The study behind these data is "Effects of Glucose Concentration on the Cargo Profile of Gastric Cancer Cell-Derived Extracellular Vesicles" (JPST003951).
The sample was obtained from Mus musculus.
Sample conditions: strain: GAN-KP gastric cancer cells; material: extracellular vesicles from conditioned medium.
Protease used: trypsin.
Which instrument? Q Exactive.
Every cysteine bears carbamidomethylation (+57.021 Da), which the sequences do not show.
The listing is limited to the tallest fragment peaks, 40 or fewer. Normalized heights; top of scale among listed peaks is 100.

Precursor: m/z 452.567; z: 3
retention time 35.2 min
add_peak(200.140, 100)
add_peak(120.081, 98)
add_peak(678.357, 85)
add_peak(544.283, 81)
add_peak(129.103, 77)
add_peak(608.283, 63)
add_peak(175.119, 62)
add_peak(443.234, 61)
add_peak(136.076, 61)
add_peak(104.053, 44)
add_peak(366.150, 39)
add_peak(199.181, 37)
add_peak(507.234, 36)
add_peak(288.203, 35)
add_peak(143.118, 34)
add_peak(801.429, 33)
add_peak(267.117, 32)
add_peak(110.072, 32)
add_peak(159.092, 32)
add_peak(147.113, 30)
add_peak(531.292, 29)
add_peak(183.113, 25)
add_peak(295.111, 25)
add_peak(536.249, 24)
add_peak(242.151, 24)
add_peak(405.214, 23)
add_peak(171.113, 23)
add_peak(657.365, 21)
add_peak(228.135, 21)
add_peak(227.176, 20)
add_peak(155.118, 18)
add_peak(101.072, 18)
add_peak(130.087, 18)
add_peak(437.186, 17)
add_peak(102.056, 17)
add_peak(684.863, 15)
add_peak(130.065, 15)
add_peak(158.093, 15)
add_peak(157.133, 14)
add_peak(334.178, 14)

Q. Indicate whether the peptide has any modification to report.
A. Yes, the peptide bears oxidation on M11.

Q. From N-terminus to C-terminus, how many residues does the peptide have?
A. The peptide has 12 residues.

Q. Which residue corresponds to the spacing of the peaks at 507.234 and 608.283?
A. A difference of 101.049 is observed; it matches threonine (T), residue mass 101.048.

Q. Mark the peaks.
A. 175.12 y1+, 507.23 y4+, 608.28 y5+, 531.29 y10++, 295.11 b2+, 366.15 b3+, 536.25 b5+, 158.09 y1-NH3+, 443.23 y4-CH4SO+, 544.28 y5-CH4SO+, 657.37 y6-CH4SO+, 267.12 a2+, 242.15 internal AVA, 334.18 internal YAV, 405.21 internal YAVA, 101.07 immonium Q, 104.05 immonium M, 136.08 immonium Y

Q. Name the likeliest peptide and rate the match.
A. MYAVAVITGQM[Oxidation]R
Match confidence: confident